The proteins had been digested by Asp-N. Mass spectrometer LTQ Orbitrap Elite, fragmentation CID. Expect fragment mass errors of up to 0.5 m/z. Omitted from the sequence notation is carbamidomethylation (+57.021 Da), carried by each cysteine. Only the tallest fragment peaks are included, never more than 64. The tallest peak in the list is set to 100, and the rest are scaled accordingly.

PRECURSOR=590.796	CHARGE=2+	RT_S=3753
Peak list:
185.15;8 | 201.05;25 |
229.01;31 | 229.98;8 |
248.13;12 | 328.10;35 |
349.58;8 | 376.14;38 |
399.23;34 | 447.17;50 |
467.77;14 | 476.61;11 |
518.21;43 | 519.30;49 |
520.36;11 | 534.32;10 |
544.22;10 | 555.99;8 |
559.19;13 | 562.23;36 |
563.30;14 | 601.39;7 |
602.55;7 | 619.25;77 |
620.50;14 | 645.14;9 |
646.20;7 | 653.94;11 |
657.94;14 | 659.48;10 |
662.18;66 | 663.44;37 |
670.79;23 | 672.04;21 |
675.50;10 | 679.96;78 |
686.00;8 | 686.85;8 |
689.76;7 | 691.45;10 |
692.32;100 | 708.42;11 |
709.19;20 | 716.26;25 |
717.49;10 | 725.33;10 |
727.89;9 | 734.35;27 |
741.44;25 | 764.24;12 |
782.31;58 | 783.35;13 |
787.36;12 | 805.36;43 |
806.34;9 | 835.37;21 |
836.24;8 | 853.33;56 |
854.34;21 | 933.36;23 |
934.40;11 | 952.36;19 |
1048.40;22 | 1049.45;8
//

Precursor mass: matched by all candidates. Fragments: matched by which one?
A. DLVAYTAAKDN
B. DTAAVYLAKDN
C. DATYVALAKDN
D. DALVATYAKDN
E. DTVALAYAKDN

DLVAYTAAKDN, option A.

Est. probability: 99%
Fragment annotation: 201.05 [a(2)], 229.01 [b(2)], 248.13 [y(2)], 328.10 [b(3)], 376.14 [y(3)], 399.23 [b(4)], 447.17 [y(4)], 476.61 [y(9)^2], 518.21 [y(5)], 544.22 [b(5)-H2O], 562.23 [b(5)], 563.30 [b(5) 13C], 601.39 [y(6)-H2O], 619.25 [y(6)], 716.26 [b(7)-H2O], 734.35 [b(7)], 782.31 [y(7)], 783.35 [y(7) 13C], 787.36 [b(8)-H2O], 805.36 [b(8)], 806.34 [b(8) 13C], 835.37 [y(8)-H2O], 853.33 [y(8)], 854.34 [y(8) 13C], 933.36 [b(9)], 952.36 [y(9)], 1048.40 [b(10)], 1049.45 [b(10) 13C]